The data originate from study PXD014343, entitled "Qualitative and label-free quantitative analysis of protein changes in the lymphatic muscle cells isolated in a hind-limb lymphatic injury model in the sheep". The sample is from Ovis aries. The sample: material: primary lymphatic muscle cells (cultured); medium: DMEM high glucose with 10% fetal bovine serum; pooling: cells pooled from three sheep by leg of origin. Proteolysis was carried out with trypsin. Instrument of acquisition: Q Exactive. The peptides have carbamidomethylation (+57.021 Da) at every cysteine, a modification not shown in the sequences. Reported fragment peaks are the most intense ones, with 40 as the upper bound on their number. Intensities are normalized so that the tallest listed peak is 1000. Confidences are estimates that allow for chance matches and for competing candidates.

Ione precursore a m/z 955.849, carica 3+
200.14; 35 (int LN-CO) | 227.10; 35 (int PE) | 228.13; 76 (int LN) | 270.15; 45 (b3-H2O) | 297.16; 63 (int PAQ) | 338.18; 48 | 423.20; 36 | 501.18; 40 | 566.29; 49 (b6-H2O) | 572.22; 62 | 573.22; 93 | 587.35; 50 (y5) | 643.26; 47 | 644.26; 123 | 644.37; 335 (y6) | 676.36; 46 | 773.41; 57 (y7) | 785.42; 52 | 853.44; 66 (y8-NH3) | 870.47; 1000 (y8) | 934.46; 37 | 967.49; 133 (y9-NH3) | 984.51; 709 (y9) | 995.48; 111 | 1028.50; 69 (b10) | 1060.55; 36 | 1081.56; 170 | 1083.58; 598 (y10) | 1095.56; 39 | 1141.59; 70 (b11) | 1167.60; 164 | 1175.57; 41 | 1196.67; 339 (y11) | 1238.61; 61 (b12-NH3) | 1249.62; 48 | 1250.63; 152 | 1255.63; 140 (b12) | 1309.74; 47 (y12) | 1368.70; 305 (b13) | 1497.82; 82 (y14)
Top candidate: LSSPAQSQTQLNLSTLLVNPEGPTLTR 0.90
PTMs: none
Intensity explained: 76%
Observed mass: 2864.525 Da